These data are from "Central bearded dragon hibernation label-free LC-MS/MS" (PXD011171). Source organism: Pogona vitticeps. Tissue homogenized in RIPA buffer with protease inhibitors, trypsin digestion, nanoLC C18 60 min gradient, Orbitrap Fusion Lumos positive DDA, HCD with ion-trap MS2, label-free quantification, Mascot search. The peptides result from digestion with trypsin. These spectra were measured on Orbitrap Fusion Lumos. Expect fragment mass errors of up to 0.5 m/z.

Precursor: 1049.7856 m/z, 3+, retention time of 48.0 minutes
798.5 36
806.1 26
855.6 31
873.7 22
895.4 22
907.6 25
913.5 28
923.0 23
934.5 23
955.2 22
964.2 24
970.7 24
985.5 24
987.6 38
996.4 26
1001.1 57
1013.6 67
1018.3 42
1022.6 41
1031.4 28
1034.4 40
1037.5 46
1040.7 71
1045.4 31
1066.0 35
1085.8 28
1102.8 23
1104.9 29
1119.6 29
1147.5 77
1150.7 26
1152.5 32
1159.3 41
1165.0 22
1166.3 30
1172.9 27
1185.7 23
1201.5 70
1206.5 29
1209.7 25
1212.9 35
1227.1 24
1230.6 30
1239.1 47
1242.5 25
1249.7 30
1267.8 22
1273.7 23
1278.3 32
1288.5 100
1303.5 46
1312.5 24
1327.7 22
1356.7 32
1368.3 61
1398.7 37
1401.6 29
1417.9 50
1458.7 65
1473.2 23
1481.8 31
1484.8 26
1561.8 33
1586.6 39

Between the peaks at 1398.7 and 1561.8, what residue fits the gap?
Here the gap is 163.1, a match for tyrosine (Y) with its residue mass of 163.1.

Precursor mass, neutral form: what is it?
M = (m/z − 1.00728) × 3 = 3146.335 Da.

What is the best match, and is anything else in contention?
ALEVEEC[Carbamidomethyl]RC[Carbamidomethyl]PPGYQGLSC[Carbamidomethyl]QDC[Carbamidomethyl]AAGYTR 0.99

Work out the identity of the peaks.
y7+ 798.5, y8+ 913.5, b8+ 987.6, y18++ 1001.1, a9+ 1119.6, b9+ 1147.5, y20++ 1159.3, y10+ 1201.5, y21++ 1239.1, y11+ 1288.5, y22++ 1303.5, y23++ 1368.3, b12+ 1398.7, y12+ 1401.6, y24++ 1417.9, y13+ 1458.7, y25-H2O++ 1473.2, b13+ 1561.8, y14+ 1586.6

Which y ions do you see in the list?
y7, y8, y10, y11, y12, y13, y14, y18, y20, y21, y22, y23 and y24.